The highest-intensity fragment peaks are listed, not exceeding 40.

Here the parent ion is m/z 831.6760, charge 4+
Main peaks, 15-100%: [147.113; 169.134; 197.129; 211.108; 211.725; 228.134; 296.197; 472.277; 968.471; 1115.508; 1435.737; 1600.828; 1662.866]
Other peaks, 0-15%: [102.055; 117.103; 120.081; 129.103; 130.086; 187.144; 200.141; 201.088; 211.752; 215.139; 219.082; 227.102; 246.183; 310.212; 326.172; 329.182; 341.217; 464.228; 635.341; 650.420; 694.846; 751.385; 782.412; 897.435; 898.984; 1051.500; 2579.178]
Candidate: TINIHRPFM(ox)FDLVPVVAEIM(ox)ADFYPEVK (high)
Modifications: oxidation on M9 and oxidation on M20 | Molecular formula: C155H235N35O42S2 | Calculated monoisotopic mass: 3322.6770 Da | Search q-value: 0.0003 | Source protein: Alanine--tRNA ligase (alaS, O34526) | Protein positions: 317-344 | Species: Bacillus subtilis | Neutral mass: 3322.675 Da | Residues the ladder does not order: T1-I2, I4-D11, P14-V15, V16-I19, P25-E26
Annotation: [(147.113, "y1"), (246.183, "y2"), (472.277, "y4"), (635.341, "y5"), (782.412, "y6"), (897.435, "y7"), (968.471, "y8"), (1115.508, "y9"), (215.139, "b2"), (329.182, "b3"), (694.846, "b11 2+"), (751.385, "b12 2+"), (1600.828, "b13"), (898.984, "b15 2+"), (129.103, "y1-H2O"), (130.086, "y1-NH3"), (197.129, "b2-H2O"), (187.144, "a2"), (200.141, "int. IN-CO"), (201.088, "int. AE"), (219.082, "int. M(ox)A"), (227.102, "int. PE"), (228.134, "int. IN"), (296.197, "int. VPV"), (310.212, "int. LVP"), (326.172, "int. PEV"), (341.217, "int. INI"), (102.055, "E immonium"), (120.081, "F immonium")]

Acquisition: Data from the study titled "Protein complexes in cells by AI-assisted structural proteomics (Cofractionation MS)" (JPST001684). The origin of the sample is Bacillus subtilis subsp. subtilis str. 168. Sample details: strain: 168. The protein sample was treated with trypsin for digestion. Tandem mass spectra were obtained on Q Exactive.